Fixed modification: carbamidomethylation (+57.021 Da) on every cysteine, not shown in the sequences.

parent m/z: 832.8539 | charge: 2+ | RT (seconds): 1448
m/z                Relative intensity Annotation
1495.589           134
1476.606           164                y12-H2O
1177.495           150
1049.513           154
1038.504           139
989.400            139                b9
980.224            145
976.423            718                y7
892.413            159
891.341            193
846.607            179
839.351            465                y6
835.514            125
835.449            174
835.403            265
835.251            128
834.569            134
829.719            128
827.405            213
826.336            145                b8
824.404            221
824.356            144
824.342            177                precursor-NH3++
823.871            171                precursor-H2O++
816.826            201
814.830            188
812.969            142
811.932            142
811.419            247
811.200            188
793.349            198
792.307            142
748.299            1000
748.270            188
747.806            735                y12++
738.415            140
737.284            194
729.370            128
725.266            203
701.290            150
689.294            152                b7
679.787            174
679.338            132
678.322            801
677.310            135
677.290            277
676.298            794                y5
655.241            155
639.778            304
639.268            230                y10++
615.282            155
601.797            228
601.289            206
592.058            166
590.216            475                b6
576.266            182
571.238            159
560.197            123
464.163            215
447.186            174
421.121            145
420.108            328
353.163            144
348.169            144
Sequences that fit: {"GICGSDVHYWEEGR": "70%", "other": "30%"}
Observed mass: 1663.693 Da

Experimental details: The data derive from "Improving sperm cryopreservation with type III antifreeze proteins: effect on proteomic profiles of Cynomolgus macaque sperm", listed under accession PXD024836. Experimental condition: organism: Macaca fascicularis; material: sperm. Proteolysis was carried out with trypsin. Instrument | timsTOF Pro.